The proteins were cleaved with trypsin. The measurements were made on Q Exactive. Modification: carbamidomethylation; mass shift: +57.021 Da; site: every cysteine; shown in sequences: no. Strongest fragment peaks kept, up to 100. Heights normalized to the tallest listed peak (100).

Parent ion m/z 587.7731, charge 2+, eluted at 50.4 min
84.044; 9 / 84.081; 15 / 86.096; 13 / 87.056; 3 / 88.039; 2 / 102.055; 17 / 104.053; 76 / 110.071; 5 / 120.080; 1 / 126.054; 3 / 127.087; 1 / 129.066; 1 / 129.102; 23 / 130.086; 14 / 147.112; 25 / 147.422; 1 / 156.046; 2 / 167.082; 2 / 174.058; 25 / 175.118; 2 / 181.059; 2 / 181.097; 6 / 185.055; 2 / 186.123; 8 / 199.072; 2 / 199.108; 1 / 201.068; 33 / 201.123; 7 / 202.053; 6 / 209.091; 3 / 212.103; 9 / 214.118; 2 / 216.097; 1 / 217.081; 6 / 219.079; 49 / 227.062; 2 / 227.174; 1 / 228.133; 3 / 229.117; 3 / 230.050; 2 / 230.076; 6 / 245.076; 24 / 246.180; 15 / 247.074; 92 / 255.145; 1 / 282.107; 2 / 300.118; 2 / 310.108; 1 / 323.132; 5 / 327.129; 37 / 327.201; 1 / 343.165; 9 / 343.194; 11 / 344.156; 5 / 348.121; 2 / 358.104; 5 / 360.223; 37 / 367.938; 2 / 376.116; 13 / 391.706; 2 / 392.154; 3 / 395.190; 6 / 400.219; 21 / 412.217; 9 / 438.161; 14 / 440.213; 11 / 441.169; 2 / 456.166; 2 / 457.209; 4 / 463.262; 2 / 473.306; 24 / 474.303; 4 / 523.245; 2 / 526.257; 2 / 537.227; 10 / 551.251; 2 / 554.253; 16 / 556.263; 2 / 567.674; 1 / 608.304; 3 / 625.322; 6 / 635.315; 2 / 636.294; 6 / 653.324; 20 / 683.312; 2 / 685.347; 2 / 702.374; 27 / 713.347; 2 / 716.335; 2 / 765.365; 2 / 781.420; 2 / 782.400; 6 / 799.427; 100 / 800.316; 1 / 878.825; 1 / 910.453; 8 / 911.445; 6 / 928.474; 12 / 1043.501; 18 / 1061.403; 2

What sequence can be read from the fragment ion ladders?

The 2+ precursor at m/z 587.7731 corresponds to a neutral mass of 1173.532 Da.

Start at 19.018 (water plus a proton) and follow the y series from the C-terminus:
y1 147.112: +128.094 = K
y2 246.180: +99.068 = V
y3 360.223: +114.043 = N
y4 473.306: +113.083 = L/I
y6 702.374: +229.068 = possibly D + N (order not shown)
y7 799.427: +97.053 = P
y8 928.474: +129.047 = E
y9 1043.501: +115.027 = D
MH+ exceeds the last y ion by 131.04, corresponding to M

We read the b series from the N-terminus, starting from a proton (1.007):
b2 247.074: +246.067 = possibly D + M (order not shown)
b3 376.116: +129.042 = E

Result: MDEP(229.068 Da)LNVK, incomplete where a mass is shown. L stands for leucine or isoleucine, which have the same mass.

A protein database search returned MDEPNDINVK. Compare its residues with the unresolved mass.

- ND: calculated 229.070, observed 229.068
The whole peptide comes to 1173.534 Da, against 1173.532 measured.

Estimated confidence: 0.99
Ions assigned:
ion	m/z
immonium E-18	84.04
immonium K-17	84.08
immonium L/I	86.10
immonium N	87.06
immonium D	88.04
immonium E	102.06
immonium M	104.05
y1-18	129.10
y1-17	130.09
y1	147.11
int. NV-28	186.12
int. DI-28	201.12
int. PN	212.10
int. NV	214.12
int. DE-28	217.08
a2	219.08
int. IN	228.13
int. DI	229.12
int. ND	230.08
int. DE	245.08
y2	246.18
b2	247.07
int. PND	327.13
int. INV	327.20
y3-17	343.19
a3	348.12
b3-18	358.10
y3	360.22
b3	376.12
y7-17(2+)	391.71
y7(2+)	400.22
int. PNDI	440.21
y4	473.31
int. PNDIN	554.25
int. PNDINV	653.32
y6-17	685.35
y6	702.37
y7-18	781.42
y7-17	782.40
y7	799.43
y8-18	910.45
y8-17	911.45
y8	928.47
y9	1043.50